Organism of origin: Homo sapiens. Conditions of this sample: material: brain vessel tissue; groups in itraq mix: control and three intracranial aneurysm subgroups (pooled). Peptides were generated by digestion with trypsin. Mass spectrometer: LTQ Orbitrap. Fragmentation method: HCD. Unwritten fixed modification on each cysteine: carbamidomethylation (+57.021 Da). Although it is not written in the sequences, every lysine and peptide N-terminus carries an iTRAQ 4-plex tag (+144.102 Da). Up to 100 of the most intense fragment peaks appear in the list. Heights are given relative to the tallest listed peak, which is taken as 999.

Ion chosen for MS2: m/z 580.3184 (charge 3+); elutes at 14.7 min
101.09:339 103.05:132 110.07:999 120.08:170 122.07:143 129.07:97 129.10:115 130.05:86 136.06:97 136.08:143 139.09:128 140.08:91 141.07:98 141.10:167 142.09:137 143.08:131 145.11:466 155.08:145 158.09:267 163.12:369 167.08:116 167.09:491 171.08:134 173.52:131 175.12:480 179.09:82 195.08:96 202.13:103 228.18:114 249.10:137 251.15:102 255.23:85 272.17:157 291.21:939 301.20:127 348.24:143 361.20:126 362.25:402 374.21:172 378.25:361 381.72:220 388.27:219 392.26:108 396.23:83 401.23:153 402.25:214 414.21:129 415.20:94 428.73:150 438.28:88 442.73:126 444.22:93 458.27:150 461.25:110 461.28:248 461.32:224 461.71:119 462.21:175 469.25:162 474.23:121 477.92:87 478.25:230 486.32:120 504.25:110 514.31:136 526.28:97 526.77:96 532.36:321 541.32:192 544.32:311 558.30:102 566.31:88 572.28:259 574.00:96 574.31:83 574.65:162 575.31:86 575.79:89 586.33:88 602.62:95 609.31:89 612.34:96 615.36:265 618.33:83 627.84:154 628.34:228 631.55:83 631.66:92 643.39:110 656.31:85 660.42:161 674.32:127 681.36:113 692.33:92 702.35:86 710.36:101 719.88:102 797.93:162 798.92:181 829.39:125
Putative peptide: GSNTTSHLHQAVAK [99%]
Chemical formula: C68[13C]6H123N23[15N]2O23
Error: -1.8 ppm
Intensity explained: 26%
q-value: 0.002
Protein match: Cytochrome b-c1 complex subunit 2, mitochondrial (UQCRC2, P22695)
Taxon: Homo sapiens
Marked peaks:
110.07 → imm(H)
145.11 → tag ion
202.13 → b1
291.21 → y1
362.25 → y2
415.20 → b7++
461.32 → y3
504.25 → b4
532.36 → y4
574.31 → prec-H2O+++
574.65 → prec-NH3+++
643.39 → y5-NH3
660.42 → y5
674.32 → b6-H2O
692.33 → b6
829.39 → b7